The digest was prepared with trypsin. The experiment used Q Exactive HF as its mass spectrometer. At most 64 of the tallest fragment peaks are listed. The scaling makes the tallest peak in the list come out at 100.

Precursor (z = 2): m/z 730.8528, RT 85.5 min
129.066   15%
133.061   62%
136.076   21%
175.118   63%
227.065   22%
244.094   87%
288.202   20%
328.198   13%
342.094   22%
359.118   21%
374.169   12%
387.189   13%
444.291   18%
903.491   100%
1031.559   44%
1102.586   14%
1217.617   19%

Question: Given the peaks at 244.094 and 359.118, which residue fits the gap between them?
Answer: Difference 115.024, in line with aspartate (D) (residue mass 115.027).

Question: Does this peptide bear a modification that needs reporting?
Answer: The answer is no.

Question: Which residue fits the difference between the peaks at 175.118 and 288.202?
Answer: The gap comes to 113.084. The residue that fits is leucine or isoleucine (L/I), residue mass 113.084.

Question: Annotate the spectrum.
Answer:
| m/z | ion |
|---|---|
| 175.118 | y1 +R |
| 288.202 | y2 +L |
| 903.491 | y7 |
| 1031.559 | y9 +GA |
| 1102.586 | y10 +A |
| 1217.617 | y11 +D |
| 244.094 | b2 +DQ |
| 359.118 | b3 +D |
| 227.065 | b2-NH3 |
| 342.094 | b3-NH3 |
| 129.066 | AG internal |
| 374.169 | PEF internal |

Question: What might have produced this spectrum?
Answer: DQDAGAPEFLELR
Conf.: confident, 99%

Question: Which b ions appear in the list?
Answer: b2 and b3.